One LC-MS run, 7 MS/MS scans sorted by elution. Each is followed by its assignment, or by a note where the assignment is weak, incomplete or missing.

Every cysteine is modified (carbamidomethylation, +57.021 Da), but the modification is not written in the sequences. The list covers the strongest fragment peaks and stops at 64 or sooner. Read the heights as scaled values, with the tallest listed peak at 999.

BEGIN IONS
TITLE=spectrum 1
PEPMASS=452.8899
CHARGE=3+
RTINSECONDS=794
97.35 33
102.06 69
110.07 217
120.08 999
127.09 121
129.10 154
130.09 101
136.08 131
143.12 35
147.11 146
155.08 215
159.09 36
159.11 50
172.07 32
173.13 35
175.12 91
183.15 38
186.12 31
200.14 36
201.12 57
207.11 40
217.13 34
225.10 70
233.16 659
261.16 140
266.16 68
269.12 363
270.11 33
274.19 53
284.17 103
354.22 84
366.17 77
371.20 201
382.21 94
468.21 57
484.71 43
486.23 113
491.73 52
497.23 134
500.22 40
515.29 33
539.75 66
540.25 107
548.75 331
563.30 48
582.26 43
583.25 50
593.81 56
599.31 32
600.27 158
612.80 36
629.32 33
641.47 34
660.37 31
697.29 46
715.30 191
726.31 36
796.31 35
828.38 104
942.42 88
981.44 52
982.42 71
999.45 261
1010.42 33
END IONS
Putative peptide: IFPGNLDNN[Deamidated]SHK (strong)
Chemical formula: C59H89N17O20
Precursor error: +0.7 ppm
Assigned peaks: 110.07 [immonium H], 120.08 [immonium F], 127.09 [int. PG-CO], 129.10 [y1-H2O], 130.09 [y1-NH3], 147.11 [y1], 155.08 [int. PG], 172.07 [int. GN], 225.10 [int. SH], 233.16 [a2], 261.16 [b2], 266.16 [y2-H2O], 269.12 [int. PGN], 284.17 [y2], 366.17 [y10(3+)], 371.20 [y3], 382.21 [int. PGNL], 486.23 [y4], 497.23 [int. PGNLD], 500.22 [y9(2+)], 539.75 [y10-H2O(2+)], 548.75 [y10(2+)], 582.26 [y5-H2O], 583.25 [y5-NH3], 600.27 [y5], 697.29 [y6-H2O], 715.30 [y6], 828.38 [y7], 942.42 [y8], 981.44 [y9-H2O], 982.42 [y9-NH3], 999.45 [y9]

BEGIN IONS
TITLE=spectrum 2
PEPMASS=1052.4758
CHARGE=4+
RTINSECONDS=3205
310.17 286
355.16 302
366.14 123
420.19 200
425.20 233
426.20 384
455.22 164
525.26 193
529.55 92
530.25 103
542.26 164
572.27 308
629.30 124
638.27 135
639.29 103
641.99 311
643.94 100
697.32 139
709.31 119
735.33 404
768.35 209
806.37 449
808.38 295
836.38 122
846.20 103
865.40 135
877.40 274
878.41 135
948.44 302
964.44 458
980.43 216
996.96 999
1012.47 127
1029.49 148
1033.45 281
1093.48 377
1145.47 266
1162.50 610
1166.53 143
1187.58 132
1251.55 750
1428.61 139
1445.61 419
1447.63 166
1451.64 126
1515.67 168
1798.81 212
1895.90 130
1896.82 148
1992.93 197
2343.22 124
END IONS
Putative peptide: YQQLQNEEEPGEPEQAVGDAPPPYSSISAESAAYFDYK via the M+2 peak (strong)
Chemical formula: C186H266N44O68
Assigned peaks: 310.17 [y2], 355.16 [int. PEQ], 420.19 [b3], 425.20 [y3], 426.20 [int. PEQA], 455.22 [int. PPPY], 525.26 [int. PEQAV], 542.26 [int. PPPYS], 572.27 [y4], 638.27 [int. PGEPEQ], 735.33 [y5], 806.37 [y6], 877.40 [y7], 948.44 [y17(2+)], 964.44 [y8], 996.96 [y18(2+)], 1033.45 [b8], 1093.48 [y9], 1145.47 [b9-NH3], 1162.50 [b9], 1251.55 [y11], 1445.61 [b12], 1798.81 [y16], 1992.93 [y18]

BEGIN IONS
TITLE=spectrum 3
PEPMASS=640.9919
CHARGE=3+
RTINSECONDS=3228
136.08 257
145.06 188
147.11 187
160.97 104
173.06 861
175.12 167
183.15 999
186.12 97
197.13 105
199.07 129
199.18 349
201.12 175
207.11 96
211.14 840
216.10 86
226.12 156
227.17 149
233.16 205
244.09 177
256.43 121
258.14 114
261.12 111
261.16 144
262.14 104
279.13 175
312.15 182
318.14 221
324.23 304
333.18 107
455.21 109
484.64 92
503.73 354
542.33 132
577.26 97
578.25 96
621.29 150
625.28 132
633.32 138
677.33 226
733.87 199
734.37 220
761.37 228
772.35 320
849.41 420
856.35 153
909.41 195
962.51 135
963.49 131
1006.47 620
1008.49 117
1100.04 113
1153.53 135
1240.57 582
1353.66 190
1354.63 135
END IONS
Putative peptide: N[Deamidated]GAPIIISFPHFYEADK via the M+1 peak (strong)
Chemical formula: C91H130N20O26
Assigned peaks: 136.08 [immonium Y], 145.06 [a2], 147.11 [y1], 173.06 [b2], 183.15 [int. PI-CO], 199.18 [int. II-CO], 201.12 [int. IS], 211.14 [int. PI], 216.10 [a3], 226.12 [int. GAP], 227.17 [int. II], 244.09 [b3], 262.14 [y2], 324.23 [int. PII], 333.18 [y3], 455.21 [y7(2+)], 503.73 [y8(2+)], 577.26 [y9(2+)], 625.28 [y5], 677.33 [y11(2+)], 733.87 [y12(2+)], 734.37 [y12(2+) isotope], 772.35 [y6], 909.41 [y7], 1006.47 [y8], 1153.53 [y9], 1240.57 [y10], 1353.66 [y11]

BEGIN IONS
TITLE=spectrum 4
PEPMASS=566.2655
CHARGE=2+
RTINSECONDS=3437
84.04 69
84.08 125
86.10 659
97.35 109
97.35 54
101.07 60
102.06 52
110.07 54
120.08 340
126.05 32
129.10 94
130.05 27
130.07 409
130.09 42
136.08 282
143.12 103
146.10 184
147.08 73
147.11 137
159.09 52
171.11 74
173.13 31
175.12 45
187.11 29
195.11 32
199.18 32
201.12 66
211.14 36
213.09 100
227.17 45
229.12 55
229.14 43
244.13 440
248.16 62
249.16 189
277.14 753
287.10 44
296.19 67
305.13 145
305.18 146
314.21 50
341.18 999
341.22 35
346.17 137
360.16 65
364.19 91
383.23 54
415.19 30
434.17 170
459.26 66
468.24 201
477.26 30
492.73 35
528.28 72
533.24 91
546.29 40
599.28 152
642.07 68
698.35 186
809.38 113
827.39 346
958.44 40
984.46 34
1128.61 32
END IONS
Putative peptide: [Delta:H(2)C(2)]-FMEVMYGTK (strong)
Precursor error: +2.1 ppm
Assigned peaks: 84.04 [immonium E-H2O], 84.08 [immonium K-NH3], 102.06 [immonium E], 120.08 [immonium F], 129.10 [y1-H2O], 130.09 [y1-NH3], 136.08 [immonium Y], 146.10 [a1], 147.11 [y1], 248.16 [y2], 277.14 [a2], 305.13 [b2], 305.18 [y3], 360.16 [int. MEV], 434.17 [b3], 468.24 [y4], 533.24 [b4], 599.28 [y5], 698.35 [y6], 809.38 [y7-H2O], 827.39 [y7], 958.44 [y8]

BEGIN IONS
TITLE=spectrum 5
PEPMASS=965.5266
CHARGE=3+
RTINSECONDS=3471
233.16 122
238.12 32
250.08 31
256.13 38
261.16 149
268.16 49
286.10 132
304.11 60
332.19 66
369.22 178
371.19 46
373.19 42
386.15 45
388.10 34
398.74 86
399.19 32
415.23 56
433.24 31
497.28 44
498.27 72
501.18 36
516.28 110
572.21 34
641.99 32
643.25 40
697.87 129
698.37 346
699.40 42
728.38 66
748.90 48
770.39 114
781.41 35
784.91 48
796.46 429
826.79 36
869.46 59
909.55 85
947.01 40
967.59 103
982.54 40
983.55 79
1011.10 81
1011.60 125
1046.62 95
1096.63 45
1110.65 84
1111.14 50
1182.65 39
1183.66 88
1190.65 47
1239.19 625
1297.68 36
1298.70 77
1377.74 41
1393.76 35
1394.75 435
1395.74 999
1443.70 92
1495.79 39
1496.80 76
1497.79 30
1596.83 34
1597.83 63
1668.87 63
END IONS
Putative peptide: ESSLPCQASPLRPTLAYLLPQSPIVR via the M+1 peak (strong)
Chemical formula: C129H213N35O38S
Assigned peaks: 238.12 [int. ASP-H2O], 256.13 [int. ASP], 286.10 [b3-H2O], 304.11 [b3], 386.15 [int. PCQ], 398.74 [y7(2+)], 399.19 [b4-H2O], 796.46 [y7], 909.55 [y8], 967.59 [y17(2+)], 1011.10 [y18(2+)], 1011.60 [y18(2+) isotope], 1046.62 [y19(2+)], 1110.65 [y20(2+)], 1190.65 [y21(2+)], 1239.19 [y22(2+)]

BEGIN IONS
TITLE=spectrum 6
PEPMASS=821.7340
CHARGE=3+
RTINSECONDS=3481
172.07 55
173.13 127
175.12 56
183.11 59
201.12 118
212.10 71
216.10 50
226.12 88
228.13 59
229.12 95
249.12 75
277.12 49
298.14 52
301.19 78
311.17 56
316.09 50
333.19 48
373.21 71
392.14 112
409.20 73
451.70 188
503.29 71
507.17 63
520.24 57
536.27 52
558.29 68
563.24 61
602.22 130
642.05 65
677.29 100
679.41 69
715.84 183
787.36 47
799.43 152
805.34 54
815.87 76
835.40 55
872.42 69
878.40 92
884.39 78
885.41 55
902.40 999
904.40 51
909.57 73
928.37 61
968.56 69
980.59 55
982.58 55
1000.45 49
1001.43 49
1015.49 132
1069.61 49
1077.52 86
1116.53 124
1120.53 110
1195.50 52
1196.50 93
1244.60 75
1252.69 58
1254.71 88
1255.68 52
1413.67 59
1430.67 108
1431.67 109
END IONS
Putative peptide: K[Carbamyl]DEFPFALEVQTLPQTCDGPK (moderate) or [Carbamyl]-KDEFPFALEVQTLPQTCDGPK (very weak)
The fragments leave the site open.
Assigned peaks, assuming the first: 301.19 [y3], 392.14 [int. DEF], 451.70 [y8(2+)], 558.29 [int. PFALE], 563.24 [b4], 602.22 [int. PQTCD], 677.29 [y6], 805.34 [y7], 878.40 [b7], 884.39 [y8-H2O], 902.40 [y8], 1015.49 [y9], 1116.53 [y10], 1120.53 [b9], 1244.60 [y11], 1430.67 [b12-H2O], 1431.67 [b12-NH3]

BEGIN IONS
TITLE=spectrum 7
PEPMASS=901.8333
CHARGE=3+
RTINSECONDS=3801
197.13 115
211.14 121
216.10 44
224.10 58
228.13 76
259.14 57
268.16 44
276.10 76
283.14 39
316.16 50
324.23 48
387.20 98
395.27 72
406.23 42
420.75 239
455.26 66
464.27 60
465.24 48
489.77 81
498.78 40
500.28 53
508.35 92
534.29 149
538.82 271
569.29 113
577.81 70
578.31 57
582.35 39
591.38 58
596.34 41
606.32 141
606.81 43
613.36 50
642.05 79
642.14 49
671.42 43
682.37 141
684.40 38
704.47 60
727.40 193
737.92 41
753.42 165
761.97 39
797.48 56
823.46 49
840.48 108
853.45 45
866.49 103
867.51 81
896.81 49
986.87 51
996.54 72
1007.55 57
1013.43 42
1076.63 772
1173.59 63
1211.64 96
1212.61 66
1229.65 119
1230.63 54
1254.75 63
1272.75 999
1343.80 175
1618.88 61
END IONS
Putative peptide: SK[Carbamyl]GAILNISSASGMAPVPLLAIYSATK (weak) or [Carbamyl]-SKGAILNISSASGMAPVPLLAIYSATK (very weak)
The fragments leave the site open.
Assigned peaks, assuming the first: 197.13 [int. PV], 211.14 [int. PL], 216.10 [int. ASG], 228.13 [int. LN], 259.14 [b2], 268.16 [int. APV], 276.10 [int. SGM], 316.16 [b3], 324.23 [int. PLL], 387.20 [b4], 406.23 [y4], 420.75 [b8(2+)], 455.26 [b9-H2O(2+)], 464.27 [b9(2+)], 498.78 [b10-H2O(2+)], 500.28 [b5], 508.35 [int. PLLAI], 534.29 [b11-H2O(2+)], 538.82 [y10(2+)], 569.29 [y5], 577.81 [b12-H2O(2+)], 578.31 [b12-NH3(2+)], 591.38 [int. PVPLLA], 596.34 [b6-NH3], 606.32 [b13-H2O(2+)], 606.81 [b13-NH3(2+)], 613.36 [b6], 682.37 [y6], 727.40 [b7], 737.92 [y14(2+)], 753.42 [y7], 823.46 [b8-NH3], 840.48 [b8], 866.49 [y8], 996.54 [b10-H2O], 1076.63 [y10], 1211.64 [b13-H2O], 1212.61 [b13-NH3], 1229.65 [b13], 1254.75 [y12-H2O], 1272.75 [y12], 1343.80 [y13], 1618.88 [y16]

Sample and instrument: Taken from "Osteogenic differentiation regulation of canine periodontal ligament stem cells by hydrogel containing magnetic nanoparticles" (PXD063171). Material from Canis lupus lupus was analysed. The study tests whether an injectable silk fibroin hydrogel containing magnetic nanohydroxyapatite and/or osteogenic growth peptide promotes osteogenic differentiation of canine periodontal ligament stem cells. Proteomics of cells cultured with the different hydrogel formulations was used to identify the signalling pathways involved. Sample details: material: periodontal ligament stem cells. Enzyme used for proteolysis: trypsin. Acquisition instrument: Q Exactive.